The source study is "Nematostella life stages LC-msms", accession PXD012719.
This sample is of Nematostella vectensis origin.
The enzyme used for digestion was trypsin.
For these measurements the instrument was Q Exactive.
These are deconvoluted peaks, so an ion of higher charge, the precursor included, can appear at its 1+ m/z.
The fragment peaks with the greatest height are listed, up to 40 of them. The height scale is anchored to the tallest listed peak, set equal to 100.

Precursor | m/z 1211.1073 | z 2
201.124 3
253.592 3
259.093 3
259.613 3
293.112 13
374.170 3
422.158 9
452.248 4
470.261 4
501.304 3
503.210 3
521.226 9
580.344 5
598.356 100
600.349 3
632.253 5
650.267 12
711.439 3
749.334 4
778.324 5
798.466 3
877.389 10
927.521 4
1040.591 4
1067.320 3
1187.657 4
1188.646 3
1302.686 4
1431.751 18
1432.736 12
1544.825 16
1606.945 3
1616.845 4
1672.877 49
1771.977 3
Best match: EVYEEVGAIEDFIESLPGPSLK (99%)
Formula: C110H169N23O38
Monoisotopic mass: 2420.1999 Da
Share of listed intensity explained: 87%
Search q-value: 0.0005
Source protein: GST N-terminal domain-containing protein (NEMVEDRAFT_v1g244253, A7SC76)
Species: Nematostella vectensis
Observed mass: 2420.200 Da
Peak labels: 501.30 (y5+), 598.36 (y6+ +P), 711.44 (y7+ +L), 798.47 (y8+ +S), 927.52 (y9+ +E), 1040.59 (y10+ +I), 1187.66 (y11+ +F), 1302.69 (y12+ +D), 1431.75 (y13+ +E), 1544.83 (y14+ +I), 1672.88 (y16+ +GA), 1771.98 (y17+ +V), 521.23 (b4+), 650.27 (b5+ +E), 749.33 (b6+ +V), 877.39 (b8+ +GA), 580.34 (y6-H2O+), 374.17 (b3-H2O+), 503.21 (b4-H2O+), 632.25 (b5-H2O+), 201.12 (a2+), 259.09 (EE internal), 293.11 (YE internal), 422.16 (YEE internal), 452.25 (PGPSL internal)